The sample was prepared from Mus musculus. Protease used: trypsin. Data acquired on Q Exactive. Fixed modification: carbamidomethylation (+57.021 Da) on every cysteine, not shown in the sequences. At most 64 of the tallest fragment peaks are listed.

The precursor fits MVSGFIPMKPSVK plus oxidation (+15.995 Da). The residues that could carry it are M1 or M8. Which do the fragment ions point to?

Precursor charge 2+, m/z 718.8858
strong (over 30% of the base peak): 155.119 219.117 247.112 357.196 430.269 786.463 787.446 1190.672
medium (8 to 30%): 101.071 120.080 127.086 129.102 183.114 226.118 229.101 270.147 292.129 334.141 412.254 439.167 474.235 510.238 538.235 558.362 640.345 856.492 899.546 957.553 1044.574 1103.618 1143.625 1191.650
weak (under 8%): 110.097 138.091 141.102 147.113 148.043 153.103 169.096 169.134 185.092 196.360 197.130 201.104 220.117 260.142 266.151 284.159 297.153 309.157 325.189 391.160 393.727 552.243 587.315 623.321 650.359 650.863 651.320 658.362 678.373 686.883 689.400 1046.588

Placement on M1 fits b2 at 247.112, y7 at 786.463 and y11 at 1190.672; placement on M8 does not. The answer is M1, corresponding to M[+15.9949]VSGFIPMKPSVK.

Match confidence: 99%
Peak assignments: y7 (786.46) | a2 (219.12) | y4 (430.27) | int. PMK (357.20) | y11 (1190.67) | b2 (247.11) | y1-H2O (129.10) | b3 (334.14) | y8 (899.55) | a5 (510.24) | int. SGF (292.13) | b2-H2O (229.10) | b5 (538.24) | int. PMKPSV (640.35) | y5 (558.36) | y10 (1103.62) | b2-CH4SO (183.11) | imm F (120.08) | y4-H2O (412.25) | b5-CH4SO (474.24) | b3-CH4SO (270.15) | y1 (147.11) | b4 (391.16) | a6 (623.32) | int. PSV-H2O (266.15) | y7²⁺ (393.73) | y9 (1046.59) | int. PS (185.09) | precursor-CH4SO²⁺ (686.88) | y6 (689.40) | y11-NH3²⁺ (587.32) | b6 (651.32) | int. MK (260.14) | int. PSV (284.16)